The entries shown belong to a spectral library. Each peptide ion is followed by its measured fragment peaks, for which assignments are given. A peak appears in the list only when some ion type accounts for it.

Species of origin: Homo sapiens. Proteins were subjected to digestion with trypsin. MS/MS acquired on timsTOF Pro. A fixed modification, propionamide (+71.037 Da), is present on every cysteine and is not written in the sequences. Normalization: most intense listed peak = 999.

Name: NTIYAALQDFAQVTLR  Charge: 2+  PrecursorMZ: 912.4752
x=311.173 y=218 "b3-H2O"
x=329.182 y=249 "b3"
x=348.191 y=119 "internal IYA"
x=389.252 y=292 "y3"
x=474.243 y=140 "b4-H2O"
x=475.222 y=153 "b4-NH3"
x=488.324 y=429 "y4"
x=492.246 y=242 "b4"
x=546.265 y=154 "b5-NH3"
x=563.283 y=312 "b5"
x=616.309 y=291 "b6-H2O"
x=616.375 y=387 "y5"
x=617.301 y=342 "b6-NH3"
x=634.316 y=376 "b6"
x=687.420 y=174 "y6"
x=729.395 y=155 "b7-H2O"
x=730.386 y=302 "b7-NH3"
x=748.404 y=449 "y13++"
x=949.507 y=778 "y8"
x=1077.567 y=999 "y9"
x=1137.537 y=149 "b10"
x=1190.649 y=422 "y10"
x=1261.690 y=548 "y11"
x=1332.715 y=477 "y12"
x=1495.787 y=346 "y13"
Certainty: 0.90

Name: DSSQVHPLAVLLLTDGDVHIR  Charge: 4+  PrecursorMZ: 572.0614
x=282.182 y=107 "internal PLA"
x=348.690 y=94 "y6++"
x=367.162 y=99 "b7-H2O++"
x=381.253 y=85 "internal PLAV"
x=397.279 y=113 "internal LAVL"
x=400.145 y=84 "b4-H2O"
x=425.261 y=277 "y3"
x=447.721 y=130 "y8-H2O++"
x=452.223 y=105 "internal SQVH"
x=513.274 y=103 "y9++"
x=524.326 y=129 "y4"
x=565.306 y=110 "b11-H2O++"
x=639.363 y=156 "y5"
x=654.282 y=193 "b6"
x=696.384 y=999 "y6"
x=811.408 y=951 "y7"
x=846.402 y=129 "b8-H2O"
x=894.435 y=97 "y8-H2O"
x=912.456 y=936 "y8"
x=935.456 y=265 "b9"
x=1025.541 y=392 "y9"
x=1138.622 y=145 "y10"
Certainty: 0.99